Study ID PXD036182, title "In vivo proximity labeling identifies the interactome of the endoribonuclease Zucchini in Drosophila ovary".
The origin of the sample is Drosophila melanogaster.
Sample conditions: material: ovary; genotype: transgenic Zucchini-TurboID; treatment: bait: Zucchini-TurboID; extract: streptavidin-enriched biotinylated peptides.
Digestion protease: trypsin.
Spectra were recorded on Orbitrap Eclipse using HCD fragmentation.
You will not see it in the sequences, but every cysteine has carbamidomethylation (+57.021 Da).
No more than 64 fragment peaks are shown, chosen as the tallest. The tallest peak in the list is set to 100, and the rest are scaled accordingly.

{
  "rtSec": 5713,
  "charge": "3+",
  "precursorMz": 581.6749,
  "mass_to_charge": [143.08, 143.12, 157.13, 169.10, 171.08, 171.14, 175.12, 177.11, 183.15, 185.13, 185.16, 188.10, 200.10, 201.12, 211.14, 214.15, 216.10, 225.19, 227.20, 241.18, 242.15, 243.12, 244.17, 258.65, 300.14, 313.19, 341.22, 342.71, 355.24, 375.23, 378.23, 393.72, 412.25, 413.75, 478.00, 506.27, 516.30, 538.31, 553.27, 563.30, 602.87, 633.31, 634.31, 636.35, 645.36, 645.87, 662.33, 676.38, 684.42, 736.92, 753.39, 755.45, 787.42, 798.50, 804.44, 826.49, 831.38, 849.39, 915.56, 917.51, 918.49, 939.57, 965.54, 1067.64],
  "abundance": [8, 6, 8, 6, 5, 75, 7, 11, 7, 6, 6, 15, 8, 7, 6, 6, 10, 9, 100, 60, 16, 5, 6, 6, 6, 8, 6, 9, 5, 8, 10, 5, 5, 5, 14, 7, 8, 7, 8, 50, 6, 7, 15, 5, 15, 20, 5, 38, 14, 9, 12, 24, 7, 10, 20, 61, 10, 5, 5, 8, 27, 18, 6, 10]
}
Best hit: RPFVIAAALQLGMSLR (0.99)
Modified residues: none; Molecular formula: C79H135N23O19S; Bond coverage: 9 of 15; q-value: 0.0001; Measured neutral mass: 1742.003 Da
Peak labels: y1 at 175.12, y3 at 375.23, y4 at 506.27, y5 at 563.30, y6 at 676.38, y7 at 804.44, b6 at 684.42, b6++ at 342.71, b7 at 755.45, b7++ at 378.23, b8 at 826.49, b8++ at 413.75, b9 at 939.57, b10 at 1067.64, y7-NH3 at 787.42, y7-H2O++ at 393.72, y14-NH3++ at 736.92, a8 at 798.50, int ALQ at 313.19, int LQL at 355.24, int LQLG at 412.25